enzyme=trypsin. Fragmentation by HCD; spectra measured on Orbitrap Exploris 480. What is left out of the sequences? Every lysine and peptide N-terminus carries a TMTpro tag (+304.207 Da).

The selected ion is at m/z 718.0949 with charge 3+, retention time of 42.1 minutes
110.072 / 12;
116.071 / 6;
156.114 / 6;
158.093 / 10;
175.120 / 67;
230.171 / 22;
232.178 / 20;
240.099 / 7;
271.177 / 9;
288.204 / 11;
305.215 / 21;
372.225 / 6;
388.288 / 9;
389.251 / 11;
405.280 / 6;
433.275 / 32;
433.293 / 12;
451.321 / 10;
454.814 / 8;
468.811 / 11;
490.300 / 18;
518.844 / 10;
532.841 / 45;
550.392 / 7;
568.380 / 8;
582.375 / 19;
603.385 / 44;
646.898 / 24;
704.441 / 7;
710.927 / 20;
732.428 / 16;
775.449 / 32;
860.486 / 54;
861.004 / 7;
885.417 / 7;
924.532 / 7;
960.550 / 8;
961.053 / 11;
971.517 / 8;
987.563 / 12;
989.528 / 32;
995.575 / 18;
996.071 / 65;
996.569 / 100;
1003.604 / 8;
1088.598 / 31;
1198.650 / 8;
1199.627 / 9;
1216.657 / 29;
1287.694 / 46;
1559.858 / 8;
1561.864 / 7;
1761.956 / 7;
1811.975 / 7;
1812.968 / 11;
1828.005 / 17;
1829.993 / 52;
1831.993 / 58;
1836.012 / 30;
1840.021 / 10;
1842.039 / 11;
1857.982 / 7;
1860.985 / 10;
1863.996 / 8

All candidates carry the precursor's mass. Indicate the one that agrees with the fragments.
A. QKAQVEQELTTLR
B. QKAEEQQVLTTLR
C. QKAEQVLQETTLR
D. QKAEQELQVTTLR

QKAQVEQELTTLR, option A. Ion types: b and y; matched: 19 for A, 12 for B, 11 for C and 10 for D.

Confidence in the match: 99%
Labelled peaks: 158.09 -> y1-NH3; 175.12 -> y1; 271.18 -> y2-NH3; 288.20 -> y2; 305.22 -> intact tag; 372.23 -> y3-NH3; 389.25 -> y3; 405.28 -> a1; 433.28 -> b1; 433.29 -> b2 2+; 468.81 -> b3 2+; 490.30 -> y4; 532.84 -> b4 2+; 582.38 -> b5 2+; 603.39 -> y5; 646.90 -> b6 2+; 710.93 -> b7 2+; 732.43 -> y6; 775.45 -> b8 2+; 860.49 -> y7; 924.53 -> b11-NH3 2+; 971.52 -> y8-H2O; 989.53 -> y8; 1088.60 -> y9; 1198.65 -> y10-H2O; 1199.63 -> y10-NH3; 1216.66 -> y10; 1287.69 -> y11